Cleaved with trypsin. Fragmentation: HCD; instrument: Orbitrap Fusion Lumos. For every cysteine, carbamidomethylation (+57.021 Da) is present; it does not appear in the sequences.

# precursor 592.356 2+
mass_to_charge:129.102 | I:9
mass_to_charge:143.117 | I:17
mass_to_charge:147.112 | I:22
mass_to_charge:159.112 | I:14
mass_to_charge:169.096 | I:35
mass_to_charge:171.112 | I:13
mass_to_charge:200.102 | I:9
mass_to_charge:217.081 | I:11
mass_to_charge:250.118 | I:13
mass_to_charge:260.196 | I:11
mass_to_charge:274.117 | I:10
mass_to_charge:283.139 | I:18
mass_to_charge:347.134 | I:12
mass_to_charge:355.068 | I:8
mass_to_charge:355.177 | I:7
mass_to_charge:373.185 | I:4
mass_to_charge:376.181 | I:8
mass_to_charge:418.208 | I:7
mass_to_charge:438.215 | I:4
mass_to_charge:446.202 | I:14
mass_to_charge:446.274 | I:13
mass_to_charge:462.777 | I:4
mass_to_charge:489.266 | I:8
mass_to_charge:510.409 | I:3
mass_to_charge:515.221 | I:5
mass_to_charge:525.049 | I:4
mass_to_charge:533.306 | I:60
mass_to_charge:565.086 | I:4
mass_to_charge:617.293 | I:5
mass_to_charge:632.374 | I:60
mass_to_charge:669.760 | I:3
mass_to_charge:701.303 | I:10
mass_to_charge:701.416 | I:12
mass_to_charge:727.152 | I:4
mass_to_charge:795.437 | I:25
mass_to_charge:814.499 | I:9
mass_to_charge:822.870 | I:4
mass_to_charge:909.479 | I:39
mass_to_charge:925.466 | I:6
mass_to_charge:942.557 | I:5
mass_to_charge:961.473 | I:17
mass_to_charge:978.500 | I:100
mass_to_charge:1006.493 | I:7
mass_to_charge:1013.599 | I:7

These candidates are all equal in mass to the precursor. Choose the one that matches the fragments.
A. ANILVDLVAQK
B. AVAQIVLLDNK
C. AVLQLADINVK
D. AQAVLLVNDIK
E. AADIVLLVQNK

AVAQIVLLDNK, listed as B. Ion types: b and y; matched: 1 for A, 8 for B, 3 for C, 6 for D and 1 for E.

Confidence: very strong, 99%
Matched peaks:
y1-H2O+	129.10
a2+	143.12
y1+	147.11
b2+	171.11
y3+	376.18
y8-H2O++	462.78
y4+	489.27
y6+	701.42
y7+	814.50
y8+	942.56
y9+	1013.60